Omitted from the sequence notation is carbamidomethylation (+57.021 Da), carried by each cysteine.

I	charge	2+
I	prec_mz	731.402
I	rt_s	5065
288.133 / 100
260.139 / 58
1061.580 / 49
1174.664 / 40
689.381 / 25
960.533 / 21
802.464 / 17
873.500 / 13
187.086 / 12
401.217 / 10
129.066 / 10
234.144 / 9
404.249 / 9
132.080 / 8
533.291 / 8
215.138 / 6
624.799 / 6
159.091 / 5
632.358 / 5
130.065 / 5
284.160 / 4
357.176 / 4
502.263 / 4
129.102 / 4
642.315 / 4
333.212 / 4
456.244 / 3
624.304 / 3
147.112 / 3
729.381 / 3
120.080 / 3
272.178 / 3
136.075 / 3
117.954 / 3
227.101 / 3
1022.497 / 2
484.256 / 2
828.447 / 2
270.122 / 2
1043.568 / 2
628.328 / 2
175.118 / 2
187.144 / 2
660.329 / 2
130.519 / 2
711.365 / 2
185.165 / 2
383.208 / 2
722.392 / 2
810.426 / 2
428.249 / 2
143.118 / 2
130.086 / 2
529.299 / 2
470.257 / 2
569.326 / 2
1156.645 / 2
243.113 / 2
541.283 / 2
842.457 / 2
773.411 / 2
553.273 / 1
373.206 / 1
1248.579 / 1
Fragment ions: 129.102 is y1-H2O, 130.086 is y1-NH3, 147.112 is y1, 159.091 is imm W, 187.144 is int IT-CO, 215.138 is int IT, 234.144 is y2, 260.139 is a2, 270.122 is b2-H2O, 288.133 is b2, 333.212 is y3, 357.176 is int GVEA, 373.206 is int ITSA, 383.208 is b3-H2O, 401.217 is b3, 404.249 is y4, 428.249 is y9-H2O^2, 484.256 is b4-H2O, 502.263 is b4, 533.291 is y5, 632.358 is y6, 660.329 is b6, 689.381 is y7, 722.392 is precursor-H2O^2, 773.411 is b7, 802.464 is y8, 873.500 is y9, 960.533 is y10, 1043.568 is y11-H2O, 1061.580 is y11, 1156.645 is y12-H2O, 1174.664 is y12
Peptide call: TWITSALGVEAVSK (almost certain)
Modifications: none
Theoretical neutral mass: 1460.7875 Da
Bond coverage: 12 of 13
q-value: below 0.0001
Observed mass: 1460.789 Da

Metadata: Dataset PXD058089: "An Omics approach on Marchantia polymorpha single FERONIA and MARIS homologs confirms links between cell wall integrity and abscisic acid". In terms of species, the sample is from Marchantia polymorpha. Conditions of this sample: run type: fraction series; material: thallus with rhizoids; pooled conditions: Tak-1, Tak-2, Mpfer-1, Mpmri-1; extract: strong cation exchange fractionation; fraction: SCX fraction 8. The protease used was trypsin. How were the spectra acquired? On Q Exactive Plus, using HCD.